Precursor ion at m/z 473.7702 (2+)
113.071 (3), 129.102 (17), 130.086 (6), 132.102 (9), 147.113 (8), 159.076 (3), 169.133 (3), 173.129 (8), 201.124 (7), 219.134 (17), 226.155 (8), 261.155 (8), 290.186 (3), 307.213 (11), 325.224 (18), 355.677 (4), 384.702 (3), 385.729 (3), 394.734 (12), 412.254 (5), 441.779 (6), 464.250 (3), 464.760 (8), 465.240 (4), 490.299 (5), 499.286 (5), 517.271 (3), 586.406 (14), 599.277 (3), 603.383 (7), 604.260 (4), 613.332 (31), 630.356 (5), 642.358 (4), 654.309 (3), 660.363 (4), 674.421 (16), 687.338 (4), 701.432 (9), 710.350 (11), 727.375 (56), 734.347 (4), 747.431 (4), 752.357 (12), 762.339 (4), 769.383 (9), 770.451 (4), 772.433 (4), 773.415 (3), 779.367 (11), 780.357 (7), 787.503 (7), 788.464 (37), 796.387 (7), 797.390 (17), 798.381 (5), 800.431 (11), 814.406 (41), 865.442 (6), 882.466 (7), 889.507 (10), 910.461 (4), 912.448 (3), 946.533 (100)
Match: GTSDGRILK
Posterior probability: 0.99
PTMs: none
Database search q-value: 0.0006
Source protein: Plexin-B2 (PLXNB2, O15031)
Protein positions: 409-417
Observed mass: 945.526 Da
Ion assignments:
m/z 147.11: y1
m/z 586.41: y5
m/z 701.43: y6
m/z 788.46: y7
m/z 394.73: y7 2+
m/z 889.51: y8
m/z 159.08: b2
m/z 687.34: b7
m/z 800.43: b8
m/z 129.10: y1-H2O
m/z 130.09: y1-NH3
m/z 770.45: y7-H2O
m/z 385.73: y7-H2O 2+
m/z 772.43: a8
m/z 464.76: p-H2O 2+
m/z 946.53: p
Further peaks fit a co-eluting peptide: KPVSSNNSL, charge 2, m/z 473.25; its peaks: y1 132.10, y2 219.13, b2 226.16, b3 325.22, b4 412.25, b5 499.29, b6 613.33, b7 727.38, b8 814.41

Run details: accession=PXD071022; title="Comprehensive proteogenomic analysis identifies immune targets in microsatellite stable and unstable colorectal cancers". The sample analysed here came from Homo sapiens. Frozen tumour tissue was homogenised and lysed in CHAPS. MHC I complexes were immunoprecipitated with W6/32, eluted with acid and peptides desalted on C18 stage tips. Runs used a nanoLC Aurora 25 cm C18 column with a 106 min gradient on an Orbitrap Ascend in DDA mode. The sample: material: primary tumor tissue (colon); clinical group: gastrointestinal stromal tumor; extract: HLA class I peptides (W6/32 immunoprecipitation). No digest: the peptides were measured without adding a protease. What were the spectra measured on? Orbitrap Ascend.